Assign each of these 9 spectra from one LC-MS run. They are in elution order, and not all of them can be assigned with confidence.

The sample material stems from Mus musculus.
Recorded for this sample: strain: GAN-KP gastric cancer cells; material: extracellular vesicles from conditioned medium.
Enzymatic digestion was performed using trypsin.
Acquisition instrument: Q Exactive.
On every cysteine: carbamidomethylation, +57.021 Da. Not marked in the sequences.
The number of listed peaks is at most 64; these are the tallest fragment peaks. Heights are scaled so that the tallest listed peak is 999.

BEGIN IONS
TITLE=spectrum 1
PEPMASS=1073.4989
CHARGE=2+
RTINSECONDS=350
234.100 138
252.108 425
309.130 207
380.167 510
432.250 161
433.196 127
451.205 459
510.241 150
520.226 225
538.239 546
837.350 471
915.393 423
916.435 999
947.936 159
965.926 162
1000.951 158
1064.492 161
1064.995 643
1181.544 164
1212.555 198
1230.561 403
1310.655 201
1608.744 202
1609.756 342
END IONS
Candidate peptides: {"GGHGAASPSDKGAHPSGGADDVAK": "strong"}
Mods: none
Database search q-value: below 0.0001
Neutral mass: 2144.983 Da
Peak assignments: 432.25 y4, 916.44 y10, 1181.54 y13, 1608.74 y17, 947.94 y21^2, 252.11 b3, 309.13 b4, 380.17 b5, 451.21 b6, 538.24 b7, 837.35 b10, 1230.56 b14, 915.39 b21^2, 234.10 b3-18, 433.20 b6-18, 520.23 b7-18, 1212.56 b14-18, 510.24 a7, 1064.49 parent-18^2, 1065.00 parent-17^2, 1609.76 y17 isotope

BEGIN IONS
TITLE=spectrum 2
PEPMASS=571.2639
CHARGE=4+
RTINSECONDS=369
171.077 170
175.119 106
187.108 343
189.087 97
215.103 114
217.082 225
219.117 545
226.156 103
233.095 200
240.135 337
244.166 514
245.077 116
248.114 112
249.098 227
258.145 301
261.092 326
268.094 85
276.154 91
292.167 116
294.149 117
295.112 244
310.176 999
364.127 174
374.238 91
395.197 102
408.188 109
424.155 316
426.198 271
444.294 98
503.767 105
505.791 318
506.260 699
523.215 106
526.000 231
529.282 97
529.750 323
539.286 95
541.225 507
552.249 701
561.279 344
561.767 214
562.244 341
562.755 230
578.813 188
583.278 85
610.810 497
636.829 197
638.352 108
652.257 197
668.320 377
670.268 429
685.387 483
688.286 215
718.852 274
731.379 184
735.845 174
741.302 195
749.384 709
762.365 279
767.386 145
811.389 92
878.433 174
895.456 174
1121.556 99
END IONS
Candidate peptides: {"EGKEDEASTDVDEKPKETM[Oxidation]K": "very strong"}
Mods: oxidation on M19
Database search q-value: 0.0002
Neutral mass: 2281.026 Da
Peak assignments: 294.15 y2, 395.20 y3, 749.38 y6, 503.77 y8^2, 1121.56 y9, 561.28 y9^2, 610.81 y10^2, 668.32 y11^2, 718.85 y12^2, 762.37 y13^2, 688.29 b6, 685.39 y6-64, 731.38 y6-18, 529.28 y9-64^2, 578.81 y10-64^2, 426.20 b4-18, 541.23 b5-18, 670.27 b6-18, 741.30 b7-18

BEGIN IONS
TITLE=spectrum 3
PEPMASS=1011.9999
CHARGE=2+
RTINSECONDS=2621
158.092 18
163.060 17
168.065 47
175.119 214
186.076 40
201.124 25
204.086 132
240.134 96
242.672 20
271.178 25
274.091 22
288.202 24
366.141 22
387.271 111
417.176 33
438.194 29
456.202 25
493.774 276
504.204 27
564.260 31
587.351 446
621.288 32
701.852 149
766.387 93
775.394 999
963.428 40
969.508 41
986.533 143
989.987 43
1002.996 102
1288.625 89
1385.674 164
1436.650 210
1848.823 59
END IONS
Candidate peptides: {"GTVTDFPGFDGRADAEVLR": "strong"}
Mods: none
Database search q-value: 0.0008
Neutral mass: 2021.985 Da
Peak assignments: 175.12 y1, 288.20 y2, 387.27 y3, 587.35 y5, 986.53 y9, 493.77 y9^2, 701.85 y13^2, 775.39 y14^2, 621.29 b6, 1436.65 b14, 158.09 y1-17, 271.18 y2-17, 969.51 y9-17, 1288.63 y12-17, 1385.67 y13-17, 766.39 y14-18^2, 240.13 b3-18, 456.20 b5-18, 1003.00 parent-18^2, 201.12 int(TV), 417.18 int(DFPG)

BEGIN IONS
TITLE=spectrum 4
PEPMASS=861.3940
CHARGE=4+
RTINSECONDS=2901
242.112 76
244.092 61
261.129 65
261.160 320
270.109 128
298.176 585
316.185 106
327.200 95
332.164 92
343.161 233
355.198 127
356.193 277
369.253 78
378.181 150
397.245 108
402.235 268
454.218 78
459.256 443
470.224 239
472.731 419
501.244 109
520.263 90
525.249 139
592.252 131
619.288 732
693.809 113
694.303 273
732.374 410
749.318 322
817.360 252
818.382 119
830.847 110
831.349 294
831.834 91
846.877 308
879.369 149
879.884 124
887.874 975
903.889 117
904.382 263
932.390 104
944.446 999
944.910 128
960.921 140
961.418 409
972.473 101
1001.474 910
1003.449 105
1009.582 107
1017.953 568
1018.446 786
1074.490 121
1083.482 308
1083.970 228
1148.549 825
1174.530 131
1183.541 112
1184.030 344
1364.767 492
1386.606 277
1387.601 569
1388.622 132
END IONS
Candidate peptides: {"LFPSGLDQKDMHGDSEYNIM[Oxidation]FGPDICGPGTK": "strong"}
Mods: oxidation on M20
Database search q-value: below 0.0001
Neutral mass: 3441.547 Da
Peak assignments: 402.24 y4, 459.26 y5, 619.29 y6, 732.37 y7, 944.45 y9, 472.73 y9^2, 1001.47 y10, 501.24 y10^2, 1148.55 y11, 261.16 b2, 960.92 b17^2, 1017.95 b18^2, 1074.49 b19^2, 242.11 int(PSG), 270.11 int(GPD), 332.16 int(FPS), 355.20 int(PSGL), 470.22 int(PSGLD), 1018.45 b18^2 isotope

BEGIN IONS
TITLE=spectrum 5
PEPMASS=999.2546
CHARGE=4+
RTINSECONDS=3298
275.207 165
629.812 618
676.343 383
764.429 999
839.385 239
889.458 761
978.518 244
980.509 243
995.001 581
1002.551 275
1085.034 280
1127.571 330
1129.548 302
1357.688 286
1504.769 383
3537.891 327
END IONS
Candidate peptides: {"YRDQIPSPGLMVFPKPQTALEYTFSM[Oxidation]SEPQTYKK": "weak"}
Neutral mass: 3992.989 Da
Peak assignments: 275.21 y2, 764.43 y6, 980.51 y8, 676.34 b5, 1127.57 b10, 629.81 b11^2, 1357.69 b12, 1504.77 b13, 995.00 parent-17^4

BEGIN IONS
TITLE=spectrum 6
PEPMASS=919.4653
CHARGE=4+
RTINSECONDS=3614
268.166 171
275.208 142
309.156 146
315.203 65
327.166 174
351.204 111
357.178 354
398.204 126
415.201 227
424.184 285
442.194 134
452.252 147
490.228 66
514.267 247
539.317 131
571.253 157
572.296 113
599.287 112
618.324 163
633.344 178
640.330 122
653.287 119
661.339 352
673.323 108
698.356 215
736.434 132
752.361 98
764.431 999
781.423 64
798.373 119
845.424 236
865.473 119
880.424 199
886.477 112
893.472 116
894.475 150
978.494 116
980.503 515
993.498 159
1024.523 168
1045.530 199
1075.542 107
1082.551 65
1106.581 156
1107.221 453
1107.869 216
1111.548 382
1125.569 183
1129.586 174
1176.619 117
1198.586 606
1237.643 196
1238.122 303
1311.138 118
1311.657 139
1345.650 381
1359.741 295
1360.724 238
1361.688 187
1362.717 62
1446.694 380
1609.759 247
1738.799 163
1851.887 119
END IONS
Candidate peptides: {"DQIPSPGLM[Oxidation]VFPKPQTALEYTFSMSEPQTYKK": "strong"}
Mods: oxidation on M9
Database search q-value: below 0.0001
Neutral mass: 3673.832 Da
Peak assignments: 275.21 y2, 539.32 y4, 764.43 y6, 893.47 y7, 980.50 y8, 1111.55 y9, 1198.59 y10, 1345.65 y11, 673.32 y11^2, 1446.69 y12, 1609.76 y13, 1738.80 y14, 1851.89 y15, 1311.14 y22^2, 1045.53 y27^3, 357.18 b3, 1024.52 b19-18^2, 268.17 int(PGL), 309.16 int(PQT-18), 327.17 int(PQT), 398.20 int(PQTA), 415.20 int(PGLM[Oxidation]), 442.19 int(SEPQ), 452.25 int(PSPGL), 490.23 int(PQTY), 514.27 int(PGLM[Oxidation]V), 599.29 int(PSPGLM[Oxidation]), 618.32 int(PQTYK), 640.33 int(PQTALE), 661.34 int(PGLM[Oxidation]VF)

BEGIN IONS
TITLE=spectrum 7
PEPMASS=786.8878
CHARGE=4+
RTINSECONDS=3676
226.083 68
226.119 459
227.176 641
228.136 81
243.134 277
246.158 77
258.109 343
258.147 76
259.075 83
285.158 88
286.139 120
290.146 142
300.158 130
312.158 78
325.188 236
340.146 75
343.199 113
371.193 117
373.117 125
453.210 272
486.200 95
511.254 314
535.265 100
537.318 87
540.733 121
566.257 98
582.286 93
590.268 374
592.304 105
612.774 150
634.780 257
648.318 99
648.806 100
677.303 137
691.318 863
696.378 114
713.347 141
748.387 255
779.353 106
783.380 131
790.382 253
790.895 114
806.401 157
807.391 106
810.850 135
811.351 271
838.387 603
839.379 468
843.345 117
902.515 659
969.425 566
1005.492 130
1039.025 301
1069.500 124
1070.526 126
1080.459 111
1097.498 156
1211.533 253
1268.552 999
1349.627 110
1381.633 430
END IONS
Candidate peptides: {"LLEM[Oxidation]NLMHAPQVADAILGNQMFTHYDR": "weak", "LLEMNLM[Oxidation]HAPQVADAILGNQMFTHYDR": "weak"}
The peaks do not settle the modification site.
Neutral mass: 3143.522 Da
Peak assignments under the best match: 290.15 y2, 453.21 y3, 590.27 y4, 691.32 y5, 838.39 y6, 969.43 y7, 1211.53 y9, 1268.55 y10, 634.78 y10^2, 1381.63 y11, 783.38 y13^2, 227.18 b2, 535.27 b9^2, 790.38 b14^2, 1080.46 y8-17, 540.73 y8-17^2, 713.35 b6-17, 226.12 int(PQ), 228.14 int(NL), 243.13 int(LE), 258.11 int(ADA), 285.16 int(LGN), 286.14 int(VAD), 300.16 int(DAI), 325.19 int(PQV), 340.15 int(MHA), 371.19 int(ADAI), 511.25 int(PQVAD), 582.29 int(PQVADA)

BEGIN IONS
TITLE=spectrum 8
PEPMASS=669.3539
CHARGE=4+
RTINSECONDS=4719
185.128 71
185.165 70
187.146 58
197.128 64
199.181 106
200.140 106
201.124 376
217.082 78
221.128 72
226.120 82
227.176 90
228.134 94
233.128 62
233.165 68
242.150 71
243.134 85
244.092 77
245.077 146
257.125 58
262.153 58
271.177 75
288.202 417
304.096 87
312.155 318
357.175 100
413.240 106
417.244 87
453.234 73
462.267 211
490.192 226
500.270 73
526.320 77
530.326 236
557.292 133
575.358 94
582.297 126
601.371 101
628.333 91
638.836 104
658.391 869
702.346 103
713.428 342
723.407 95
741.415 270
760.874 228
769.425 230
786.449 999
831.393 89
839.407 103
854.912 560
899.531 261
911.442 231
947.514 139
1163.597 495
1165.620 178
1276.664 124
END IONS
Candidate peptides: {"VTEPYNDLVKEELNMIQGALELR": "strong"}
Mods: none
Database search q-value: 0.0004
Neutral mass: 2673.386 Da
Peak assignments: 288.20 y2, 417.24 y3, 530.33 y4, 601.37 y5, 658.39 y6, 786.45 y7, 899.53 y8, 201.12 b2, 271.18 y2-17, 769.43 y7-17, 312.16 b3-18, 242.15 int(GAL), 257.13 int(QGA), 357.18 int(ELN), 490.19 int(PYND), 500.27 int(KEEL), 702.35 int(PYNDLV)

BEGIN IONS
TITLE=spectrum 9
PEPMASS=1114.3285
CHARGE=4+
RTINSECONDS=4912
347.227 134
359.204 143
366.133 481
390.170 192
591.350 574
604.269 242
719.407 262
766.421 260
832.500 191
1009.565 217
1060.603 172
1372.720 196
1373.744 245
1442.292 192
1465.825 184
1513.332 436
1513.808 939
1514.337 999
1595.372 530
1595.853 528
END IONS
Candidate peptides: {"ALYSDIDVM[Oxidation]ELYPALLVEKPRPDAIFGETMVELGAPFSLK": "weak"}
Neutral mass: 4453.285 Da
Peak assignments: 347.23 y3, 591.35 y5, 719.41 y7, 832.50 y8, 1060.60 y10, 1372.72 y25^2, 1513.33 y28^2, 390.17 int(M[Oxidation]EL)